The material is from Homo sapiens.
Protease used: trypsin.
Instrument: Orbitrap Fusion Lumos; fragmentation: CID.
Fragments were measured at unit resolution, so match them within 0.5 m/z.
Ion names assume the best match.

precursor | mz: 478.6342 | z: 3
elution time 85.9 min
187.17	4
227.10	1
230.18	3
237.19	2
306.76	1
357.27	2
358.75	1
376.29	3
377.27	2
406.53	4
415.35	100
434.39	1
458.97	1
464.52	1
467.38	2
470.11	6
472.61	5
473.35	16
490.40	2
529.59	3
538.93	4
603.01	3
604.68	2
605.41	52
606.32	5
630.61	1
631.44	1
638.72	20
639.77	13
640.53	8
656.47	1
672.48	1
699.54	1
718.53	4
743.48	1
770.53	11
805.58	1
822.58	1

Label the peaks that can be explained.
  376.29 y_1 +K(tmt)
  473.35 y_2 +P
  237.19 y_2(2+)
  415.35 y_5(2+) +ISR
  529.59 y_7(2+) +LD
  605.41 b_3 +(tmt)-FLD
  718.53 b_4 +I
  406.53 y_5-H2O(2+)
  606.32 b_3 iso1

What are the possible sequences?
(tmt)-FLDISRPK(tmt)
Assignment confidence: very high

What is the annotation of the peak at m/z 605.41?
m/z: 605.41 | Ion: b_3 | Description: the first 3 residues (FLD), charge 1+